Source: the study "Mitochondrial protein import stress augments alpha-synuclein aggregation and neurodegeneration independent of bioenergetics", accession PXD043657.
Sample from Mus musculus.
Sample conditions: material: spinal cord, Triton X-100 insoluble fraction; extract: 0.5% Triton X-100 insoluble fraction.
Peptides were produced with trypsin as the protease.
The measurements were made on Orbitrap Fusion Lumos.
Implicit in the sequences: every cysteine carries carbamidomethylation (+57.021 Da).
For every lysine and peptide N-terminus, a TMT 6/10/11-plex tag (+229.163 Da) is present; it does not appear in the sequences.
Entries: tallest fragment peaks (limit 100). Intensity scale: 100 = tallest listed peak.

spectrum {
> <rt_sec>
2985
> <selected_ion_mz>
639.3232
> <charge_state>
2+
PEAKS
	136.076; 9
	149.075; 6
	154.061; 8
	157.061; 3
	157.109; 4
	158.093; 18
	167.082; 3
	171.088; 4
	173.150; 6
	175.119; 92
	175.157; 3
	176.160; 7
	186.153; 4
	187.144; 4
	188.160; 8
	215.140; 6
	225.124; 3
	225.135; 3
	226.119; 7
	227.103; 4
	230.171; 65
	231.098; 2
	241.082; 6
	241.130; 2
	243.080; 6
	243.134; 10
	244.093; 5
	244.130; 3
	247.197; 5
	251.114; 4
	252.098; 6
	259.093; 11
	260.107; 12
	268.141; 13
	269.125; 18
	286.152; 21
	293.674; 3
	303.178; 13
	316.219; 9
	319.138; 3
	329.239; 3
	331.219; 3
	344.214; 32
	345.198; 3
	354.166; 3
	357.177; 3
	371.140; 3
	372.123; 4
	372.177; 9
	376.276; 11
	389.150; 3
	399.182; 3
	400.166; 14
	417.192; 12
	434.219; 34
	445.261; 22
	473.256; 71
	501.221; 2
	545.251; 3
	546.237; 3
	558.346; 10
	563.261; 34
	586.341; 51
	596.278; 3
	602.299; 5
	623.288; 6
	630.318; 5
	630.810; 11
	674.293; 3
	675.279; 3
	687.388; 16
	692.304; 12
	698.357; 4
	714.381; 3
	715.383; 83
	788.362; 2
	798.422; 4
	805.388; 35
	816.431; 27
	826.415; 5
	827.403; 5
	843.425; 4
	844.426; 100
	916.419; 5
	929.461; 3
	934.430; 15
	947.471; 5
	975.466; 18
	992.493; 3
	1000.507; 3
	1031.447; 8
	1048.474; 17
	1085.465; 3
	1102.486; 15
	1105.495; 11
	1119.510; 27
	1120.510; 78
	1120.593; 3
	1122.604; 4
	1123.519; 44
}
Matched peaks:
ion	m/z
y1 +R	175.119
y2 +Q	303.178
y3 +M	434.219
y4 +E	563.261
y5 +E	692.304
y6 +L	805.388
y7 +E	934.430
b1 +N	344.214
b2 +E	473.256
b3 +L	586.341
b4 +E	715.383
b5 +E	844.426
b6 +M	975.466
y1-H2O	157.109
y1-NH3	158.093
y2-NH3	286.152
y3-NH3	417.192
y4-H2O	545.251
y4-NH3	546.237
y5-H2O	674.293
y5-NH3	675.279
y6-NH3	788.362
y7-H2O	916.419
b4-NH3	698.357
b5-H2O	826.415
b5-NH3	827.403
a1	316.219
a2	445.261
a3	558.346
a4	687.388
a5	816.431
a6	947.471
parent-H2O++	630.318
parent-NH3++	630.810
internal-EL-CO	215.140
internal-EL-H2O	225.124
internal-EE-CO	231.098
internal-EE-H2O	241.082
internal-EL	243.134
internal-EE	259.093
internal-MQ	260.107
internal-ELE-H2O	354.166
internal-EMQ-H2O	371.140
internal-ELE	372.177
internal-EMQ	389.150
internal-ELEE	501.221
whole tag	230.171
Call: NELEEMQR
ID confidence: 0.99
Intensity explained: 68% | Bond coverage: 7 of 7 | Protein match: Synaptosomal-associated protein 25 (Snap25, P60879) | Residues: 9-16 | Species: Mus musculus | Observed mass: 1276.632 Da